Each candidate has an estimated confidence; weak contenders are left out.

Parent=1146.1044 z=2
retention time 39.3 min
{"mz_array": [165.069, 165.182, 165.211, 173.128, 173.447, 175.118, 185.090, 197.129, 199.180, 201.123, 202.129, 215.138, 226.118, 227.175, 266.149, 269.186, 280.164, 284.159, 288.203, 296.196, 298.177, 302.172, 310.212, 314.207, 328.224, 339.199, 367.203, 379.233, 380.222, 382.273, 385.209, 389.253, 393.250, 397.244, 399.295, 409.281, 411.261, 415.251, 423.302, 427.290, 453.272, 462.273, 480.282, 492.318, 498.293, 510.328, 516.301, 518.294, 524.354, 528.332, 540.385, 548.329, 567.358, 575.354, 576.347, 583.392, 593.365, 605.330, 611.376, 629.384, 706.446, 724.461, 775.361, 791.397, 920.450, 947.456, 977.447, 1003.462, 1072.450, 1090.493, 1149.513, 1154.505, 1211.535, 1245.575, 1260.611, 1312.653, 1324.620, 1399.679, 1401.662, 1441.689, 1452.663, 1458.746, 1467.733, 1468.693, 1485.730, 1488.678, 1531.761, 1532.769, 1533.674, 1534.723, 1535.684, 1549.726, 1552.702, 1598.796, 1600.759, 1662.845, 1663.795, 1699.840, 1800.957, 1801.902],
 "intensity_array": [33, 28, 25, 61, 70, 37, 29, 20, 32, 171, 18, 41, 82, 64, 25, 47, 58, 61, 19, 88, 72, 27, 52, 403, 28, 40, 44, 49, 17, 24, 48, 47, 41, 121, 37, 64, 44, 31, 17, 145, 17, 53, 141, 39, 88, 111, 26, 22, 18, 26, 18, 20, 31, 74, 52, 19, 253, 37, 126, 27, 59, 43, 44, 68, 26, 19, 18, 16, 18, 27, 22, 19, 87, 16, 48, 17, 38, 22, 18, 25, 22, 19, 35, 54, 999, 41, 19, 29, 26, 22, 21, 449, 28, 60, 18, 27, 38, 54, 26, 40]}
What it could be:
- SLLLTTIPQIGSM[Oxidation]EWSETLR - 99%
PTMs: oxidation on M13
Elemental formula: C101H167N25O33S
Monoisotopic mass: 2290.1879 Da
Error: +2.8 ppm
Share of listed intensity explained: 55%
Bond coverage: 17 of 19
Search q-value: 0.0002
From protein: S-methyl-5'-thioadenosine phosphorylase (Mtap, Q9CQ65)
Residues whose order the peaks leave open: S1-L2, S12-M13
Fragment annotation: y1 at 175.118, y2 at 288.203, y3 at 389.253, y4 at 518.294, y5 at 605.330, y6 at 791.397, y7 at 920.450, y9 at 1154.505, y10 at 1211.535, y11 at 1324.620, y12 at 1452.663, y13 at 1549.726, y13++ at 775.361, y14 at 1662.845, b2 at 201.123, b3 at 314.207, b4 at 427.290, b5 at 528.332, b6 at 629.384, y11-CH4SO at 1260.611, y13-CH4SO at 1485.730, b3-H2O at 296.196, b4-H2O at 409.281, b5-H2O at 510.328, b6-H2O at 611.376, b7-H2O at 724.461, a2 at 173.128, a4 at 399.295, int. LLT-H2O at 310.212, int. LLT at 328.224, int. IPQ at 339.199

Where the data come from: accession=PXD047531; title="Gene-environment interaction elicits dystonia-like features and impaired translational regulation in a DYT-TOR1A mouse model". Material from Mus musculus was analysed. Sample conditions: material: cerebral cortex; treatment: naive (no nerve injury); fraction: 5. The proteins were cleaved with trypsin. The peptide ions were fragmented by HCD; the mass spectrometer was Orbitrap Fusion.